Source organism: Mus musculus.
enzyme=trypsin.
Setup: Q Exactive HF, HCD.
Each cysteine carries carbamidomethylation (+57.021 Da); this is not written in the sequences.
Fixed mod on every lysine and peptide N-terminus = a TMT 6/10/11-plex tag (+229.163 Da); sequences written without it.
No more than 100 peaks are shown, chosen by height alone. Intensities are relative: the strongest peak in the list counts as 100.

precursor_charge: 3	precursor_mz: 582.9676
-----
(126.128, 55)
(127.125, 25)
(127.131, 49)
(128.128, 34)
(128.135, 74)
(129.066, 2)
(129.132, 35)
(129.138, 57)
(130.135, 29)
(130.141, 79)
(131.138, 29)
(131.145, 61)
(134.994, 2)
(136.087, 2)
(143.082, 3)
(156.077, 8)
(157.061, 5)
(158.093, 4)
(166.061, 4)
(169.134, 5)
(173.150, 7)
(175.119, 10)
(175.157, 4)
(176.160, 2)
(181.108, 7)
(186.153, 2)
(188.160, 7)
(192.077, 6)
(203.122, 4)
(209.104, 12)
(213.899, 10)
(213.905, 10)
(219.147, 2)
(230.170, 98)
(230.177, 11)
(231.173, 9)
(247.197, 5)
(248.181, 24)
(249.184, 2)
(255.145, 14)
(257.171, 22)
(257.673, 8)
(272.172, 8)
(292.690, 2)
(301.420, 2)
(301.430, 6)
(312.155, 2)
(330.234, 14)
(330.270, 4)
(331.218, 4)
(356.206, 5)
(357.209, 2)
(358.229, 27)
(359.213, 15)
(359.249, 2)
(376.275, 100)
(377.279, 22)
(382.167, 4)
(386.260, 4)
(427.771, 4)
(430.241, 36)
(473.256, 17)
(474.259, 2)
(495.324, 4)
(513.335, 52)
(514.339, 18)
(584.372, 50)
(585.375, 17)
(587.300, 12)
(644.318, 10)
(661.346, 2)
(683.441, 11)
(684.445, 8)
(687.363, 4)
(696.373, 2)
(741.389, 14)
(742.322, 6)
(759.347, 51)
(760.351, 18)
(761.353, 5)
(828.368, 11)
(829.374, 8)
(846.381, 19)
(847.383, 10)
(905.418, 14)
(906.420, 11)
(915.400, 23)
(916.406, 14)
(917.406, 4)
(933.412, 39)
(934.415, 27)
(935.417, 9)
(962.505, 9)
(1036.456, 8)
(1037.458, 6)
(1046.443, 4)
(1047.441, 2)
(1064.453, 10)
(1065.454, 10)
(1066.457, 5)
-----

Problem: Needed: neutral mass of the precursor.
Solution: Subtract 1.00728 from the m/z and multiply the result by 3: 1745.881 Da.

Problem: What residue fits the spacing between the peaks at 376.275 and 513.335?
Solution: The observed gap, 137.060, agrees with the residue mass of histidine (H), 137.059.

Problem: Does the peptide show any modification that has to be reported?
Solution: None to report.

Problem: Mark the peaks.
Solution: 126.128 -> reporter ion, 127.125 -> reporter ion, 127.131 -> reporter ion, 128.128 -> reporter ion, 128.135 -> reporter ion, 129.132 -> reporter ion, 129.138 -> reporter ion, 130.135 -> reporter ion, 130.141 -> reporter ion, 131.138 -> reporter ion, 131.145 -> reporter ion, 181.108 -> AH-CO internal, 209.104 -> AH internal, 230.170 -> tag ion, 231.173 -> tag ion 13C, 257.171 -> y2++, 257.673 -> y2++ 13C, 292.690 -> y3++, 331.218 -> a1+, 359.213 -> b1+, 359.249 -> y1-NH3+, 376.275 -> y1+, 377.279 -> y1+ 13C, 473.256 -> b2+, 474.259 -> b2+ 13C, 495.324 -> y2-H2O+, 513.335 -> y2+, 514.339 -> y2+ 13C, 587.300 -> b3+, 644.318 -> b4+, 683.441 -> y4+, 684.445 -> y4+ 13C, 742.322 -> b5-NH3+, 759.347 -> b5+, 760.351 -> b5+ 13C, 761.353 -> b5+ 13C2, 828.368 -> b6-H2O+, 829.374 -> b6-H2O+ 13C, 846.381 -> b6+, 847.383 -> b6+ 13C, 905.418 -> a7+, 906.420 -> a7+ 13C, 915.400 -> b7-H2O+, 916.406 -> b7-H2O+ 13C, 917.406 -> b7-H2O+ 13C2, 933.412 -> b7+, 934.415 -> b7+ 13C, 935.417 -> b7+ 13C2, 1036.456 -> a8+, 1037.458 -> a8+ 13C, 1046.443 -> b8-H2O+, 1047.441 -> b8-H2O+ 13C, 1064.453 -> b8+, 1065.454 -> b8+ 13C, 1066.457 -> b8+ 13C2

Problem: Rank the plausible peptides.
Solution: ENNGDSSMVAHK 99%

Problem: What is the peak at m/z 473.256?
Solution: The peak at m/z 473.256 is b2+: the first 2 residues (EN), charge 1+.

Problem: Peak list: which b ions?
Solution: b1, b2, b3, b4, b5, b6, b7 and b8.

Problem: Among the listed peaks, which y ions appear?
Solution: y1, y2, y3 and y4.

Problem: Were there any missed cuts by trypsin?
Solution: None were missed.